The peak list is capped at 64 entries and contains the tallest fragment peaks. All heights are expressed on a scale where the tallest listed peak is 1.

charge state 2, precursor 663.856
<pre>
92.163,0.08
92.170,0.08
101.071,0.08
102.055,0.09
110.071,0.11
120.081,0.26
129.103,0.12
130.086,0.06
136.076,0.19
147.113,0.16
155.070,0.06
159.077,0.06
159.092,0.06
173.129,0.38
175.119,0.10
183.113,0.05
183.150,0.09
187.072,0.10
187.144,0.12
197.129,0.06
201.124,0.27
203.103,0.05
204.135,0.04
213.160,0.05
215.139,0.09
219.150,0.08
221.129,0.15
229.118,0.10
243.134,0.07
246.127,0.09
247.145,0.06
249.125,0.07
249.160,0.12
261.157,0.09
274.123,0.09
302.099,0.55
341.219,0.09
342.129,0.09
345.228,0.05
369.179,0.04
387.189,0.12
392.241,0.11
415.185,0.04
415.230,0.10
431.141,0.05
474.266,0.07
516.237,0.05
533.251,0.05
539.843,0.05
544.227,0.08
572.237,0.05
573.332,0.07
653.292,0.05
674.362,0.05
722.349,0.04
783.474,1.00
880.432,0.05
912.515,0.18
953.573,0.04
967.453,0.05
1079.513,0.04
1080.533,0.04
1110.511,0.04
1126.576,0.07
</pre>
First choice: ADDLEPIVELGR [firm]
Intensity explained: 37%
Neutral mass: 1325.697 Da
Stretches of unproven order: A1-D2, P6-I7, L10-G11
Labelled peaks: 175.119 (y1), 345.228 (y3), 474.266 (y4), 573.332 (y5), 783.474 (y7), 392.241 (y7 2+), 912.515 (y8), 187.072 (b2), 302.099 (b3), 415.185 (b4), 544.227 (b5), 159.077 (a2), 387.189 (a4), 102.055 (E immonium)

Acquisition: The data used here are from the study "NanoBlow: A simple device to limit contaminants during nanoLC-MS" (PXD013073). The sample material stems from Mus musculus. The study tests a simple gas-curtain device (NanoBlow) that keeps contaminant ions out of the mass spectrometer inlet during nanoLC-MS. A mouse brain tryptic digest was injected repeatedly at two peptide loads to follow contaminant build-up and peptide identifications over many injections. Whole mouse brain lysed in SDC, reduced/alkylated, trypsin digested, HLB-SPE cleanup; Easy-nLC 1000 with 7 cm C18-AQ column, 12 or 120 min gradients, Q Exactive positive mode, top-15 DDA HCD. Enzymatic digestion was performed using trypsin. Fragmentation by HCD; spectra measured on Q Exactive.